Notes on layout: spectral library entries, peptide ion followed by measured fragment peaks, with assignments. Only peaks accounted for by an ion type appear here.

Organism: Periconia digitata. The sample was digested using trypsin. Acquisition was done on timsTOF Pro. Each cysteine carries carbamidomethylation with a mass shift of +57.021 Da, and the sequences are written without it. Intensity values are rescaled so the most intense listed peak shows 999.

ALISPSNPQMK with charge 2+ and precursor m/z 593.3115
888.418 | 999 <y8>
801.386 | 932 <y7>
1001.504 | 246 <y9>
704.335 | 166 <y6>
503.259 | 91 <y4>
385.240 | 29 <b4>
298.208 | 27 <b3>
871.399 | 27 <y8-NH3>
983.487 | 25 <y9-H2O>
784.366 | 20 <y7-NH3>
908.465 | 16 <b9>
226.116 | 16 <int. PQ>
386.166 | 15 <int. SPSN>
655.284 | 14 <int. PSNPQM>
Reliability: 99%

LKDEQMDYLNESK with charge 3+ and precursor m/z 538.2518
868.398 | 999 <y7>
590.309 | 907 <y5>
753.371 | 734 <y6>
477.227 | 533 <y4>
1023.439 | 366 <b8>
860.377 | 337 <b7>
745.352 | 293 <b6>
750.340 | 239 <y12(2+)>
614.313 | 171 <b5>
500.221 | 116 <y8(2+)>
842.375 | 102 <b7-H2O>
295.655 | 80 <y5(2+)>
532.244 | 76 <prec-H2O(3+)>
617.276 | 68 <b10-NH3(2+)>
391.192 | 63 <int. YLN>
422.175 | 55 <b7-NH3(2+)>
375.128 | 49 <int. QMD>
469.234 | 41 <b4-NH3>
727.343 | 36 <b6-H2O>
460.201 | 31 <y4-NH3>
Reliability: 99%

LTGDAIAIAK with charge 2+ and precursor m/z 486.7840
758.435 | 999 <y8>
859.480 | 815 <y9>
701.414 | 173 <y7>
586.385 | 137 <y6>
402.267 | 62 <y4>
841.470 | 52 <y9-H2O>
972.568 | 43 <prec>
515.356 | 42 <y5>
642.342 | 36 <b7>
331.228 | 31 <y3>
553.289 | 20 <b6-H2O>
571.299 | 20 <b6>
755.423 | 18 <b8>
624.330 | 18 <b7-H2O>
218.147 | 13 <y2>
Reliability: 99%

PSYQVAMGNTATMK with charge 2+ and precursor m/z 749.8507
1498.690 | 999 <prec>
924.422 | 176 <y9>
1023.491 | 79 <y10>
853.387 | 79 <y8>
722.345 | 72 <y7>
575.277 | 64 <b5>
1151.562 | 57 <y11>
777.359 | 31 <b7>
476.208 | 30 <b4>
1314.610 | 25 <y12>
547.284 | 17 <a5>
1134.517 | 14 <y11-NH3>
740.844 | 14 <prec-H2O(2+)>
646.319 | 14 <b6>
1401.643 | 11 <y13>
Reliability: 99%